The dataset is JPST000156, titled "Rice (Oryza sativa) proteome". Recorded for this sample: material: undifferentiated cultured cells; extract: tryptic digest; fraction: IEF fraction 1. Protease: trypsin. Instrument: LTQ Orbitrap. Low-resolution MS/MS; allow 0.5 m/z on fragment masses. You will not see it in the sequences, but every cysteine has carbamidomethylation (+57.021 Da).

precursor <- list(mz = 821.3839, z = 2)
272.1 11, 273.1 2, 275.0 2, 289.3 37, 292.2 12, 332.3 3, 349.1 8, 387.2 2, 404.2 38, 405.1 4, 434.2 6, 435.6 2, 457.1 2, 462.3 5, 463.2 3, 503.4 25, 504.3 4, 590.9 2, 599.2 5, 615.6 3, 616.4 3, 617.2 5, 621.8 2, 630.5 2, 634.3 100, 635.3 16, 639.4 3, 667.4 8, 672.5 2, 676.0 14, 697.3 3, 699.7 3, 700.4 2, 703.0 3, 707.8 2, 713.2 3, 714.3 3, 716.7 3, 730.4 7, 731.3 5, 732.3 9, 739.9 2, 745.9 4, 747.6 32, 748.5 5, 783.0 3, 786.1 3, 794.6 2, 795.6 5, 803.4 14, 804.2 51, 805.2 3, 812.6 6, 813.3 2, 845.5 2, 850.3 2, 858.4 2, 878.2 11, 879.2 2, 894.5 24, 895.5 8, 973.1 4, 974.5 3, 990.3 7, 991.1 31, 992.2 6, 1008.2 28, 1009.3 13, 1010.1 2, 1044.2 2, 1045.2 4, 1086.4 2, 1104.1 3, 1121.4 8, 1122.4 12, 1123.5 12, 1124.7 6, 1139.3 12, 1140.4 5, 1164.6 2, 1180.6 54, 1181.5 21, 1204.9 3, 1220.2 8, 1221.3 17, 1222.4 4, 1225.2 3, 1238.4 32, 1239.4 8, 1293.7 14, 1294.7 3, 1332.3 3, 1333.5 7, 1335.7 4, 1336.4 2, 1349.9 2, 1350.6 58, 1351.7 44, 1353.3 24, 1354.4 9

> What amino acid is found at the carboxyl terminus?
Residue: arginine (R).

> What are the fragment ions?
- 272.1: y2-NH3+
- 275.0: b2-NH3+
- 289.3: y2+
- 292.2: b2+
- 349.1: b3+
- 387.2: y3-NH3+
- 404.2: y3+
- 405.1: y3+ isotope
- 462.3: b4+
- 503.4: y4+
- 504.3: y4+ isotope
- 634.3: y5+
- 635.3: y5+ isotope
- 676.0: y12++
- 747.6: y6+
- 894.5: y7+
- 1122.4: b10-NH3+
- 1123.5: y9+
- 1124.7: y9+ isotope
- 1139.3: b10+
- 1140.4: b10+ isotope
- 1180.6: y10+
- 1181.5: y10+ isotope
- 1238.4: b11+
- 1239.4: b11+ isotope
- 1293.7: y11+
- 1294.7: y11+ isotope
- 1335.7: b12-H2O+
- 1350.6: y12+
- 1351.7: y12+ isotope

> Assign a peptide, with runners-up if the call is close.
  YQGLGNDFIMVDNR: 99%

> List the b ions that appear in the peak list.
b2, b3, b4, b10 and b11.

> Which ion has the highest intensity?
The peak at m/z 634.3 is the ion y5+, which here means the last 5 residues (MVDNR), charge 1+.